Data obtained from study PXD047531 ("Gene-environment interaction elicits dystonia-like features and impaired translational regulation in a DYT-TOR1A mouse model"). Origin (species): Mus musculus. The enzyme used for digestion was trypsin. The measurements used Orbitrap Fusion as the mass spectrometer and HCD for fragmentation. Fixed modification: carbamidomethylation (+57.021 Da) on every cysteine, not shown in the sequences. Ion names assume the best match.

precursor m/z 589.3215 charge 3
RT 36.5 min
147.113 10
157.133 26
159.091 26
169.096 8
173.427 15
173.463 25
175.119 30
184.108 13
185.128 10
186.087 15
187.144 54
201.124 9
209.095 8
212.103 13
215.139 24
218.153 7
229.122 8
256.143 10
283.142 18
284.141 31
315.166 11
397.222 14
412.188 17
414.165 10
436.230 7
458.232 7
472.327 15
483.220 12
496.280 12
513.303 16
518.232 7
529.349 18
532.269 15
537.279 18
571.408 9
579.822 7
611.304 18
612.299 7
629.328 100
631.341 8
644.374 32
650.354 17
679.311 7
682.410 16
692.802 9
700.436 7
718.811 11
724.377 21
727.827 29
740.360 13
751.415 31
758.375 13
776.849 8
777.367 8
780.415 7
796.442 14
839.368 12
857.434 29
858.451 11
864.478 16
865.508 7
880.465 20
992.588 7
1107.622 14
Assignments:
147.113: y1 +K
218.153: y2 +A
532.269: y5 +GQE
629.328: y6 +P
315.166: y6^2
758.375: y7 +E
857.434: y8 +V
215.139: b2 +TL
513.303: b5 +ANL
796.442: b7 +PW
201.124: y2-NH3
458.232: y4-NH3
229.122: y4-H2O^2
611.304: y6-H2O
612.299: y6-NH3
740.360: y7-H2O
496.280: b5-NH3
187.144: a2
283.142: internal PGQ
397.222: internal LPW
483.220: internal PGQEA
159.091: W immonium
Call: TLANLPWIVEPGQEAK
ID confidence: 0.99
Other contenders: -
Elemental formula: C81H128N20O24; Bonds covered: 9 of 15; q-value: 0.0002; From protein: Ankyrin repeat and sterile alpha motif domain-containing protein 1B (Anks1b, Q8BIZ1); Residues: 1232-1247; Protein's organism: Mus musculus; Measured neutral mass: 1764.943 Da; Order not shown by the fragments: T1-L2, A3-L5, P6-W7, G12-E14